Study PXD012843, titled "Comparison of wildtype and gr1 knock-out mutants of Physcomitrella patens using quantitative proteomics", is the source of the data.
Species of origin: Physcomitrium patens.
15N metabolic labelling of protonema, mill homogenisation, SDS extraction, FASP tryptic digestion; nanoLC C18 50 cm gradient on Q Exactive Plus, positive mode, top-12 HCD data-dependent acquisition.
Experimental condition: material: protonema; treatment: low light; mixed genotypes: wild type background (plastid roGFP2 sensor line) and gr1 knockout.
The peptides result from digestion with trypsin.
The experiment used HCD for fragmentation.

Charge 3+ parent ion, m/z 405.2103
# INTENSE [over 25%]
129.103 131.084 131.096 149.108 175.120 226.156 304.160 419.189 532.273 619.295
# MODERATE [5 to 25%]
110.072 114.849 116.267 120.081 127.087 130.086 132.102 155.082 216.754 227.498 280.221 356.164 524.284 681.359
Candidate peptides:
1) KPSPNASIDER - very high
Formula: C50H84N16O19 | Calculated mass: 1212.6099 Da | Share of listed intensity explained: 41% | Bond coverage: 7 of 10 | Neutral mass: 1212.609 Da | Residues whose order the peaks leave open: K1-P2, S3-N5
Assigned peaks:
175.120 → y1
226.156 → b2
304.160 → y2
419.189 → y3
524.284 → b5
532.273 → y4
619.295 → y5